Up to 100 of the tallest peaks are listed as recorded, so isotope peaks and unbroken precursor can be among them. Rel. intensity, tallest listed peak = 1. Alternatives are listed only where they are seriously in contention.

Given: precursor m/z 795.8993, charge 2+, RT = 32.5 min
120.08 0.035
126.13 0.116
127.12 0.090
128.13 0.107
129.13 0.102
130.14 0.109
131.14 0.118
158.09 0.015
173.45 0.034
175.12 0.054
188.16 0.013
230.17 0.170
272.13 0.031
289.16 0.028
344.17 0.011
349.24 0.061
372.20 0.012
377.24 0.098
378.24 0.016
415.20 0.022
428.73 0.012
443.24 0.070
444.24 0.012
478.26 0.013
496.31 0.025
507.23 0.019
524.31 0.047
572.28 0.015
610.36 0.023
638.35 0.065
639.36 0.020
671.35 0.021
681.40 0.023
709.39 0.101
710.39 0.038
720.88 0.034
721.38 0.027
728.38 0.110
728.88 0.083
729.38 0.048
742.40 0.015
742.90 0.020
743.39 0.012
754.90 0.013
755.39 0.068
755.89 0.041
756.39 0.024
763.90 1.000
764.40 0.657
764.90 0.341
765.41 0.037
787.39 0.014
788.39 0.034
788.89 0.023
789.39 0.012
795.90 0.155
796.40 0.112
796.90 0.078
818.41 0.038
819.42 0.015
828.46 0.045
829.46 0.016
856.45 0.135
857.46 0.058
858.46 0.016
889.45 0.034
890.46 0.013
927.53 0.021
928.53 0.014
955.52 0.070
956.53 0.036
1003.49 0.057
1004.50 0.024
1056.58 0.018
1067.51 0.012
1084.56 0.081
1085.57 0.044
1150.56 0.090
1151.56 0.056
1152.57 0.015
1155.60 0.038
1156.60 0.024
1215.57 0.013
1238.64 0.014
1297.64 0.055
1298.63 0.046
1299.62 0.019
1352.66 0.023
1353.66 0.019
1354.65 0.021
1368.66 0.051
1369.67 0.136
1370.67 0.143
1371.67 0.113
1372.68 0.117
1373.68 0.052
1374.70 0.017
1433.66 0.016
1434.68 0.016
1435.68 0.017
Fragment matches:
- imm(F), 120.08
- reporter ion, 126.13
- reporter ion, 127.12
- reporter ion, 128.13
- reporter ion, 129.13
- reporter ion, 130.14
- reporter ion, 131.14
- y1-NH3, 158.09
- y1, 175.12
- cleaved tag, 230.17
- y2-NH3, 272.13
- y2, 289.16
- a1, 349.24
- y3-CH4SO, 372.20
- b1, 377.24
- b1 M+1, 378.24
- y4-CH4SO, 443.24
- y4-CH4SO M+1, 444.24
- a2, 496.31
- y4, 507.23
- b2, 524.31
- y5-CH4SO, 572.28
- a3, 610.36
- b3, 638.35
- b3 M+1, 639.36
- b4, 709.39
- b4 M+1, 710.39
- parent-CH4SO++, 763.90
- parent-CH4SO++ M+1, 764.40
- parent-CH4SO++ M+2, 764.90
- parent-CH4SO++ M+3, 765.41
- parent++, 795.90
- parent++ M+1, 796.40
- parent++ M+2, 796.90
- y7-CH4SO, 818.41
- y7-CH4SO M+1, 819.42
- a5, 828.46
- a5 M+1, 829.46
- b5, 856.45
- b5 M+1, 857.46
- b5 M+2, 858.46
- y8-CH4SO, 889.45
- y8-CH4SO M+1, 890.46
- a6, 927.53
- a6 M+1, 928.53
- b6, 955.52
- b6 M+1, 956.53
- y9-CH4SO, 1003.49
- y9-CH4SO M+1, 1004.50
- b7, 1084.56
- b7 M+1, 1085.57
- y10-CH4SO, 1150.56
- y10-CH4SO M+1, 1151.56
- y10-CH4SO M+2, 1152.57
- b8, 1155.60
- b8 M+1, 1156.60
- b9-CH4SO, 1238.64
Interpretation: [TMT6plex]-FFNAFVEAM[Oxidation]NR, probability 99%
Mods: a TMT 6/10/11-plex tag on the N-terminus and oxidation on M9
Elemental formula: C70[13C]4H108N17[15N]O19S
Calculated mass: 1589.7863 Da
Precursor mass error: -1.4 ppm
Cleavages seen: 10 of 10
Order not shown by the fragments: none

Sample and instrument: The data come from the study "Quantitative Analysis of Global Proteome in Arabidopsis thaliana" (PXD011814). The sample was taken from Arabidopsis thaliana. Sample details: material: seedling. Proteins were digested with trypsin. The instrument in this experiment was Q Exactive; ions were fragmented by HCD.